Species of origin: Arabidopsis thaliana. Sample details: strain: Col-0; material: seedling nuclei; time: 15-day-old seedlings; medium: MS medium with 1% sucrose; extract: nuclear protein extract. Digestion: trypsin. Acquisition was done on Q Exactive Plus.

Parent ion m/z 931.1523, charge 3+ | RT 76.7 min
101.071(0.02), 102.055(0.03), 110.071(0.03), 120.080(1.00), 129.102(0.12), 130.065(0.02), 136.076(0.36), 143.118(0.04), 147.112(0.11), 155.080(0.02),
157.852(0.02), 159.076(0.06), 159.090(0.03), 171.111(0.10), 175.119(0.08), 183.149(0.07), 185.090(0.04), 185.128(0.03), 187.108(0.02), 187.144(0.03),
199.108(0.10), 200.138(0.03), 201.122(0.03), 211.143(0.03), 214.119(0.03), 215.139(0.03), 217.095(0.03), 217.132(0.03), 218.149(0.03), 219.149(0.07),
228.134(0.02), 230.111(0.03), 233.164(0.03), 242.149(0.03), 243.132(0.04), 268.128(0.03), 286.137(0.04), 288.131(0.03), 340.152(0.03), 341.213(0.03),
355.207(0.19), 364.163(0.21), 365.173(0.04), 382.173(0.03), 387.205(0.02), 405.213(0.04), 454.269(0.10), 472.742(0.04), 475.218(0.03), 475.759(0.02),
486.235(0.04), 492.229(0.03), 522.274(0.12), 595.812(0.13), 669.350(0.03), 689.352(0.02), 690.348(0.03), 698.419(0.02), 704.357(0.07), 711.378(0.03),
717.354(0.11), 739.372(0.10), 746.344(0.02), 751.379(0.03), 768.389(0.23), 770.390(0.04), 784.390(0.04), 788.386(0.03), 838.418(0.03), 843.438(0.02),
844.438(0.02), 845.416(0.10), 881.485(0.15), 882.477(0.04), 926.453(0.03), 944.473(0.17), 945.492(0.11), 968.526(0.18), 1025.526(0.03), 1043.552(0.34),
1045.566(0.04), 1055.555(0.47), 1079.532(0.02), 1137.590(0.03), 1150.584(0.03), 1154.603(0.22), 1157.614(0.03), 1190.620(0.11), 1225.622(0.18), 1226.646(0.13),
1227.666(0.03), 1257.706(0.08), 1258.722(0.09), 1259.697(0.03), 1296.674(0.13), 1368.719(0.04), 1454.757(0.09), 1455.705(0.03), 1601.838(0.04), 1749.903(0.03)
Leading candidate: TPSFAGGVAGVVFFSAAAVSSLGQEVHAK
Confidence in the match: near certain
Modifications: none; Chemical formula: C127H195N33O38; Error: +0.4 ppm; Intensity explained: 64%; Cleavages seen: 20 of 28; Observed mass: 2790.435 Da; Order not shown by the fragments: T1-P2, F4-V8, S15-A16, Q24-E25
Fragment annotation: y1 at 147.112, y2 at 218.149, y3 at 355.207, y4 at 454.269, y6 at 711.378, y7 at 768.389, y8 at 881.485, y9 at 968.526, y10 at 1055.555, y11 at 1154.603, y13 at 1296.674, y15 at 1454.757, y16 at 1601.838, b2 at 199.108, b3 at 286.137, b8 at 717.354, b9 at 788.386, b10 at 845.416, b11 at 944.473, b12 at 1043.552, b13 at 1190.620, y1-18 at 129.102, y2-18 at 200.138, y2-17 at 201.122, y7-17 at 751.379, y9-18^2 at 475.759, y11-17 at 1137.590, b3-18 at 268.128, b5-18 at 486.235, b9-18 at 770.390, b12-18 at 1025.526, a2 at 171.111, SA internal at 159.076, PS internal at 185.090, VS internal at 187.108, GGV internal at 214.119, GVA internal at 228.134, SAA internal at 230.111, AAV internal at 242.149, FFS-18 internal at 364.163, FFS internal at 382.173, immonium Q at 101.071, immonium E at 102.055, immonium H at 110.071, immonium F at 120.080